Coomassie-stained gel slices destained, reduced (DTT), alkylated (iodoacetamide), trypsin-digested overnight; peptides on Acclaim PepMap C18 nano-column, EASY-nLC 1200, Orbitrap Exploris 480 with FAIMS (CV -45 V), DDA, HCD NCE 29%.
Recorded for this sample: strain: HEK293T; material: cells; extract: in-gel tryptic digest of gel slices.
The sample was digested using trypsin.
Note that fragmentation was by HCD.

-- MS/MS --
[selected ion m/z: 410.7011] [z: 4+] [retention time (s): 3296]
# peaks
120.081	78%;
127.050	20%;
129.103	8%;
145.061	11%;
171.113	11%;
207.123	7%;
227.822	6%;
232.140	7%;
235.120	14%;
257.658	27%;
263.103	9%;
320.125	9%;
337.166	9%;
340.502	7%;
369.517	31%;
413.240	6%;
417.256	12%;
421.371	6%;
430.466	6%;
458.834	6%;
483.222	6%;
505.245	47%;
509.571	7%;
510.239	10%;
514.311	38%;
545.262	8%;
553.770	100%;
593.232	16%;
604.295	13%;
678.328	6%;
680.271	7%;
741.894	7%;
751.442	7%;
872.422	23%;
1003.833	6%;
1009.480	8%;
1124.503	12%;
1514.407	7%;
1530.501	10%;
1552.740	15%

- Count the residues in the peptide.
  The peptide has 15 residues.

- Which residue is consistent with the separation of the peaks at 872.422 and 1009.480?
  Peak-to-peak difference 137.058; matches histidine (H), residue mass 137.059.

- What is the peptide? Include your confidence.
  {"LGDFTPHDNEPGKGR": "very high, 99%"}

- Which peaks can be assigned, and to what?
  553.770 -> y(10)^2, 120.081 -> immonium F, 505.245 -> y(9)^2, 514.311 -> y(5), 369.517 -> y(10)^3, 257.658 -> y(5)^2, 872.422 -> y(8), 593.232 -> internal-PHDNE, 235.120 -> internal-PH, 604.295 -> y(11)^2, 417.256 -> y(4), 171.113 -> b(2), 337.166 -> y(9)^3, 263.103 -> internal-DF, 320.125 -> internal-GDF, 545.262 -> y(10)-NH3^2, 1009.480 -> y(9), 509.571 -> y(14)^3, 207.123 -> internal-PH-CO, 232.140 -> y(2)